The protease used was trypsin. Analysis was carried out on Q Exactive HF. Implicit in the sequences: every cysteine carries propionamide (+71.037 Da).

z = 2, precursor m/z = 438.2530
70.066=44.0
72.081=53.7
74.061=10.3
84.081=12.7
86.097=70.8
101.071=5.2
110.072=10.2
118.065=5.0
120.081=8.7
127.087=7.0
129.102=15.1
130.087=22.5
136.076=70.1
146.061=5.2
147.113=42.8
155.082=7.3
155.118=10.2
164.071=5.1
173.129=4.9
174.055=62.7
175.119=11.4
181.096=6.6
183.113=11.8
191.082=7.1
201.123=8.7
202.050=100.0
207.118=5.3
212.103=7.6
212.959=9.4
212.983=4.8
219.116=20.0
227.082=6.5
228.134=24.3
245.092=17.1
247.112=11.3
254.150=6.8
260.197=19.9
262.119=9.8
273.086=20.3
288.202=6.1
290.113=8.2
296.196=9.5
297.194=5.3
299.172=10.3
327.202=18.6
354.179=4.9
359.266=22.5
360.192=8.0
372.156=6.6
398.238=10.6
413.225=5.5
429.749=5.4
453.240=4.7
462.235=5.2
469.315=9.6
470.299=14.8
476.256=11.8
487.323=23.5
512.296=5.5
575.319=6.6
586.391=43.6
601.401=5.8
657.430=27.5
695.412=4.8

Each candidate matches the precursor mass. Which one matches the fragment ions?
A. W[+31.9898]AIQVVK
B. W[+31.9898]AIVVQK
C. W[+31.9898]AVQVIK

Selected: C, W[+31.9898]AVQVIK. Matched b and y ions by option: 4 for A, 4 for B and 7 for C.

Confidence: 0.90
Fragment ions: {"72.081": "imm. V", "84.081": "imm. K-NH3", "86.097": "imm. L/I", "101.071": "imm. Q", "129.102": "y1-H2O", "130.087": "y1-NH3", "147.113": "y1", "191.082": "a1", "260.197": "y2", "262.119": "a2", "290.113": "b2", "299.172": "internal AVQ", "327.202": "internal VQV", "359.266": "y3", "398.238": "internal AVQV", "469.315": "y4-H2O", "470.299": "y4-NH3", "487.323": "y4", "586.391": "y5", "657.430": "y6"}